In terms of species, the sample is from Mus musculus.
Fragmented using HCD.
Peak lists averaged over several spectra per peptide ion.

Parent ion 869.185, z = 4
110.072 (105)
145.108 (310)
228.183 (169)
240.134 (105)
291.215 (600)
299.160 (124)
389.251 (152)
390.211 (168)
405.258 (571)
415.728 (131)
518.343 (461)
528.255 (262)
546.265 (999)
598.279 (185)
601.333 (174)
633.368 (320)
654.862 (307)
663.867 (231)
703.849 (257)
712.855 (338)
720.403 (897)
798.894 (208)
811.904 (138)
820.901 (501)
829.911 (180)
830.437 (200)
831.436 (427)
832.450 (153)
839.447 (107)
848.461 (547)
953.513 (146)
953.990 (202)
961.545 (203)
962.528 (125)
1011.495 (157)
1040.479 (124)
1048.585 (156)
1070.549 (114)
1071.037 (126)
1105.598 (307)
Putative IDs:
#1 [iTRAQ4plex]-TGSSS[Phospho]PPGGLSK[iTRAQ4plex]PGSQLDSM[Oxidation]LGSLQSDLNK[iTRAQ4plex] | 65%
#2 [iTRAQ4plex]-TGSS[Phospho]SPPGGLSK[iTRAQ4plex]PGSQLDSM[Oxidation]LGSLQSDLNK[iTRAQ4plex] | 25%
Positional isomers that this scan does not fully resolve.
From protein: Paxillin (Pxn, Q8VI36); Position in protein: 318-347
Fragment matches for the first candidate: 145.108 is intact tag; 291.215 is y1; 390.211 is b3; 405.258 is y2; 415.728 is y6-H2O++; 518.343 is y3; 546.265 is b5-H3PO4; 598.279 is internal PGSQLD; 601.333 is y10-NH3++; 633.368 is y4; 663.867 is b12-H3PO4++; 703.849 is b12-H2O++; 712.855 is b12++; 720.403 is y5; 831.436 is y6-NH3; 832.450 is y6-NH3 iso1; 848.461 is y6; 953.990 is b17++; 961.545 is y7; 1011.495 is b18++; 1048.585 is y8; 1105.598 is y9